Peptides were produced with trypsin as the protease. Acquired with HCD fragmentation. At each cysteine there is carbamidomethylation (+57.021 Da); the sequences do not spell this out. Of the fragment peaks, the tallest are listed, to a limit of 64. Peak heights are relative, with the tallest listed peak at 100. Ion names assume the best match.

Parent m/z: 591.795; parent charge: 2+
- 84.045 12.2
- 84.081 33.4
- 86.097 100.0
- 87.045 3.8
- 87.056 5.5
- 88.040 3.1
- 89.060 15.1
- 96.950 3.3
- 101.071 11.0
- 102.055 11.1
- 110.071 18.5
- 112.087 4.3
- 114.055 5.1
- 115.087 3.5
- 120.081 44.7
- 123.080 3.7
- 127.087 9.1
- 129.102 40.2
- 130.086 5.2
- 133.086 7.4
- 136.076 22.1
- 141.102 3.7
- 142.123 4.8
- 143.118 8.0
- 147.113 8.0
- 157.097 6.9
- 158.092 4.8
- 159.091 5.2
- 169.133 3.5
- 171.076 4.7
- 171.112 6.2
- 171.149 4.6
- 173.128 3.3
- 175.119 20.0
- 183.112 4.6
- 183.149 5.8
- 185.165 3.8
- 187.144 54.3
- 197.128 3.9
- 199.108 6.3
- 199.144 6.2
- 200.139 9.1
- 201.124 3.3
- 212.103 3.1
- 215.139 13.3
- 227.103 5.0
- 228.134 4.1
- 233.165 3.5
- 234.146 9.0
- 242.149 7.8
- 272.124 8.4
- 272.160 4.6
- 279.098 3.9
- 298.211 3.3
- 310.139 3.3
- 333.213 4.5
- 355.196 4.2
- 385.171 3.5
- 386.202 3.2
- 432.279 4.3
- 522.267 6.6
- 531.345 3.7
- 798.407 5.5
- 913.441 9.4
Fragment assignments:
| m/z | ion |
|---|---|
| 175.119 | y1 |
| 522.267 | y4 |
| 798.407 | y6 |
| 913.441 | y7 |
| 114.055 | b1 |
| 171.076 | b2 |
| 385.171 | b4 |
| 158.092 | y1-NH3 |
| 242.149 | a3 |
| 272.124 | internal GVD |
| 84.045 | imm E-H2O |
| 86.097 | imm L/I |
| 88.040 | imm D |
| 102.055 | imm E |
| 112.087 | imm R-NH3 |
| 120.081 | imm F |
| 136.076 | imm Y |
Best candidate: [Acetyl]-AGVDYLAFER - 99%
Monoisotopic mass: 1181.5717 Da
Intensity explained: 42%
Backbone bonds with an ion: 6 of 9
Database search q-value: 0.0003
Measured neutral mass: 1181.575 Da
Residues the ladder does not order: Y5-L6, A7-E9